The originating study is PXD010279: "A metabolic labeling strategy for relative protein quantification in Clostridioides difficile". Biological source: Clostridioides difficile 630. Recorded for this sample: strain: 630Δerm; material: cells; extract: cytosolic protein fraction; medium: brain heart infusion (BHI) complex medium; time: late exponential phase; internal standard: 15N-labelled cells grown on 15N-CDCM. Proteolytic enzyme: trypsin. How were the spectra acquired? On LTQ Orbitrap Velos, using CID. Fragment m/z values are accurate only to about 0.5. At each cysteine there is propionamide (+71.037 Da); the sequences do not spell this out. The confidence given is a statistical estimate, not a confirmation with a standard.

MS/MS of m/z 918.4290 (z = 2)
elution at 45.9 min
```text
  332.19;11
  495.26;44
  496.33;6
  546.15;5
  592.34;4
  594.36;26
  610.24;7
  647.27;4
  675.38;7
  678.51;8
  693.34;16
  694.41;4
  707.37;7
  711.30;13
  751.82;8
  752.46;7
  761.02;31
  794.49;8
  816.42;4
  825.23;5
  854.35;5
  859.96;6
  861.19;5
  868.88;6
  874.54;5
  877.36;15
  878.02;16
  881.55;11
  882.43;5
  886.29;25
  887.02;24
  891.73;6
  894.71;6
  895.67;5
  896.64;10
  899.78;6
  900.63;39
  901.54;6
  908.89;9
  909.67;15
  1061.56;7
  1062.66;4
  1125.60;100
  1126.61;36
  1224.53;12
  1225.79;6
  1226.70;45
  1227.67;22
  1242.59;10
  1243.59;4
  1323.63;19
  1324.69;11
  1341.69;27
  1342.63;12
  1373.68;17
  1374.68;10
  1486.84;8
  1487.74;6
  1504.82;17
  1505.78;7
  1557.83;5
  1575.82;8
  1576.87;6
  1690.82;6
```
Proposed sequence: VSEFM(+15.99)TPM(+15.99)SSIVYANK (confident)
Modified residues: oxidation on M5 and oxidation on M8
Molecular formula: C80H126N18O27S2
Explained intensity: 71%
Source protein: Inositol-5'-monophosphate dehydrogenase (IMP dehydrogenase) (IMPDH) (IMPD) (guaB, Q185K9)
Species: Clostridioides difficile
Measured neutral mass: 1834.843 Da
Residues whose order the peaks leave open: S2-E3, P7-M8, N15-K16
Peak labels:
| m/z | ion |
|---|---|
| 332.19 | y3 |
| 495.26 | y4 |
| 594.36 | y5 |
| 707.37 | y6 |
| 794.49 | y7 |
| 881.55 | y8 |
| 1125.60 | y10 |
| 1226.70 | y11 |
| 1373.68 | y12 |
| 761.02 | y13^2 |
| 868.88 | y15^2 |
| 610.24 | b5 |
| 711.30 | b6 |
| 1242.59 | b11 |
| 1341.69 | b12 |
| 1504.82 | b13 |
| 1575.82 | b14 |
| 816.42 | y14-18^2 |
| 859.96 | y15-18^2 |
| 592.34 | b5-18 |
| 693.34 | b6-18 |
| 1224.53 | b11-18 |
| 1323.63 | b12-18 |
| 1486.84 | b13-18 |
| 1557.83 | b14-18 |
| 909.67 | prec-18^2 |
| 496.33 | y4 iso1 |
| 694.41 | b6-18 iso1 |
| 882.43 | y8 iso1 |
| 1126.61 | y10 iso1 |
| 1227.67 | y11 iso1 |
| 1243.59 | b11 iso1 |
| 1324.69 | b12-18 iso1 |
| 1342.63 | b12 iso1 |
| 1374.68 | y12 iso1 |
| 1487.74 | b13-18 iso1 |
| 1505.78 | b13 iso1 |
| 1576.87 | b14 iso1 |